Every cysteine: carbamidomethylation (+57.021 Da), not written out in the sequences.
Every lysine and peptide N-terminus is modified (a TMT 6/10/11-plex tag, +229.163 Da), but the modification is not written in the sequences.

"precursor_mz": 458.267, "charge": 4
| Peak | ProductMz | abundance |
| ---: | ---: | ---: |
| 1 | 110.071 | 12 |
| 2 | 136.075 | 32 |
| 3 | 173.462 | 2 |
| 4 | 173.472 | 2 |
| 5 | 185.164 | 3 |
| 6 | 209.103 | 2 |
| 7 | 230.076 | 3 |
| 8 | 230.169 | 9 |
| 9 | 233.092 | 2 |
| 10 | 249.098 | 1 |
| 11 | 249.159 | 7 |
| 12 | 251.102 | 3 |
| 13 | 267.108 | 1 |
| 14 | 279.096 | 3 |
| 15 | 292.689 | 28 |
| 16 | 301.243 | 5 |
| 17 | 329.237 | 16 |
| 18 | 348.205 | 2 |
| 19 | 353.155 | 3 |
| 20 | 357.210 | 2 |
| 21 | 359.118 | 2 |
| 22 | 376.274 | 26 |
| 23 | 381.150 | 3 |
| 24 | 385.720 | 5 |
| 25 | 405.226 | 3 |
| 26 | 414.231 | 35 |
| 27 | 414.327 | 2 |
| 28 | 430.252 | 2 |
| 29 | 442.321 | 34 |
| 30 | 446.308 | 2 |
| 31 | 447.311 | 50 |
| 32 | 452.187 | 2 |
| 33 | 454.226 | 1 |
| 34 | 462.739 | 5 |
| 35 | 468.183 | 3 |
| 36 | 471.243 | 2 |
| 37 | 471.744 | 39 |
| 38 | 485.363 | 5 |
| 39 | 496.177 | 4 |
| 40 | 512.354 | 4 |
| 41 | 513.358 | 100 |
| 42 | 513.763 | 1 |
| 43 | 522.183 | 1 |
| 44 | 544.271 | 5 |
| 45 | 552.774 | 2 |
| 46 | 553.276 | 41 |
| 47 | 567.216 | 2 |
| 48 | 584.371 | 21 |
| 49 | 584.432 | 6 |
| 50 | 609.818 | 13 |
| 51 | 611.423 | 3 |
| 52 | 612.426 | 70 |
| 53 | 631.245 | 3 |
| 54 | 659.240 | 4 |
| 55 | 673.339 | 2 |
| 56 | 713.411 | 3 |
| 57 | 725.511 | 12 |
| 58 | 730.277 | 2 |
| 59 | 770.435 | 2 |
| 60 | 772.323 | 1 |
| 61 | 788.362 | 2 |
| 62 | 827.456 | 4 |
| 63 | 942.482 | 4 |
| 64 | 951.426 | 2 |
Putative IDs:
* VLAVLYDGGEHAK (prob. 0.99)
Modified residues: only the fixed ones
Elemental formula: C78[13C]8H138N18[15N]2O23
Monoisotopic mass: 1829.0453 Da
Intensity explained: 90%
Bonds covered: 12 of 12
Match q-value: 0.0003
Species: Chaetomium thermophilum
Observed mass: 1829.039 Da
Assignments:
| m/z | ion |
|---|---|
| 110.07 | immonium H |
| 136.08 | immonium Y |
| 209.10 | int(HA) |
| 230.08 | int(DGG) |
| 230.17 | tag ion |
| 249.10 | int(EH-H2O) |
| 251.10 | int(YD-CO) |
| 267.11 | int(EH) |
| 279.10 | int(YD) |
| 292.69 | y3^2 |
| 301.24 | a1 |
| 329.24 | b1 |
| 348.21 | y4-H2O^2 |
| 357.21 | y4^2 |
| 359.12 | int(DGGE) |
| 376.27 | y1 |
| 381.15 | int(GGEH) |
| 385.72 | y5^2 |
| 405.23 | y6-H2O^2 |
| 414.23 | y6^2 |
| 414.33 | a2 |
| 442.32 | b2 |
| 447.31 | y2 |
| 462.74 | y7-H2O^2 |
| 471.74 | y7^2 |
| 485.36 | a3 |
| 513.36 | b3 |
| 544.27 | y8-H2O^2 |
| 553.28 | y8^2 |
| 584.37 | y3 |
| 584.43 | a4 |
| 609.82 | y9^2 |
| 612.43 | b4 |
| 713.41 | y4 |
| 725.51 | b5 |
| 770.44 | y5 |
| 827.46 | y6 |
| 942.48 | y7 |

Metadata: The sample was prepared from Thermochaetoides thermophila. The sample was digested using trypsin. These are HCD spectra acquired on Q Exactive Plus.